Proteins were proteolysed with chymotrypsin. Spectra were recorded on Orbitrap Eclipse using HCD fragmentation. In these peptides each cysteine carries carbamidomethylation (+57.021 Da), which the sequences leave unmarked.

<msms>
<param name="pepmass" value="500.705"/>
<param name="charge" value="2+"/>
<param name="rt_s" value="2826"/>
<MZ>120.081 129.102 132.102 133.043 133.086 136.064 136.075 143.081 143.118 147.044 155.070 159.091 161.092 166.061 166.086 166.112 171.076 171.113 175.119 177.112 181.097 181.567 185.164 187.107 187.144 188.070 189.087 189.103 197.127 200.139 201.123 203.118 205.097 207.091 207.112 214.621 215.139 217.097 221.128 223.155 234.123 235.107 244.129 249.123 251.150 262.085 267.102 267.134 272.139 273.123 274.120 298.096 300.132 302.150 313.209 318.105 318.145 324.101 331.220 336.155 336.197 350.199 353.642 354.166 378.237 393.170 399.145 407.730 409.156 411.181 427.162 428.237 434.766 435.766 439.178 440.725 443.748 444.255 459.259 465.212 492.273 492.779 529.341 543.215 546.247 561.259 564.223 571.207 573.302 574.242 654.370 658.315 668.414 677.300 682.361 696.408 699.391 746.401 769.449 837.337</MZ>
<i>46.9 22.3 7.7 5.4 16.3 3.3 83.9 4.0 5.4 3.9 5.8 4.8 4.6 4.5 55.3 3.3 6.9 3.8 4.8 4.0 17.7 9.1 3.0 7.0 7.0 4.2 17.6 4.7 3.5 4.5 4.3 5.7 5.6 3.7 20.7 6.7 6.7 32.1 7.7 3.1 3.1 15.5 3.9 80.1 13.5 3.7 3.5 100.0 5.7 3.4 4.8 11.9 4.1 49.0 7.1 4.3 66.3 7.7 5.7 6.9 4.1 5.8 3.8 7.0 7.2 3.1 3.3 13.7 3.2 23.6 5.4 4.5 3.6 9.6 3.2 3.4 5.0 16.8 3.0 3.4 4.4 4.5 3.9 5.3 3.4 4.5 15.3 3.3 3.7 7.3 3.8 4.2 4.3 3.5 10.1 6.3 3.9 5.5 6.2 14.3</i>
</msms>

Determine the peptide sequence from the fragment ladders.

Precursor m/z = 500.705, charge = 2+, neutral mass = 999.395 Da.

y series from the C-terminal end, starting value H2O + H+ (19.018):
y1 166.086: +147.068 = F
y2 267.134: +101.048 = T
y3 427.162: +160.028 = C(+57.02)
y4 564.223: +137.061 = H
y5 677.300: +113.077 = L/I
y6 837.337: +160.037 = C(+57.02)
Remainder from the last y ion to MH+: 163.07 = Y

Start at 1.007 (a proton) and follow the b series from the N-terminus:
b2 324.101: +323.094 = a gap, perhaps C(+57.02) + Y
b4 574.242: +250.141 = a gap, perhaps H + L/I
Interval from the last b ion to the full peptide (MH+ less H2O): 408.15 = an unread stretch

The matched peptide is YCIHCTF, calculated mass 999.394 Da. These steps cannot tell L from I.

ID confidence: 99%
Peaks accounted for: 267.134 [y2], 136.075 [Y immonium], 249.123 [y2-H2O], 166.086 [y1], 120.081 [F immonium], 411.181 [internal-CIH], 564.223 [y4], 837.337 [y6], 324.101 [b2], 574.242 [b4], 427.162 [y3], 133.043 [C(cam) immonium], 677.300 [y5], 546.247 [a4], 399.145 [internal-HCT], 571.207 [internal-CIHC], 409.156 [y3-H2O]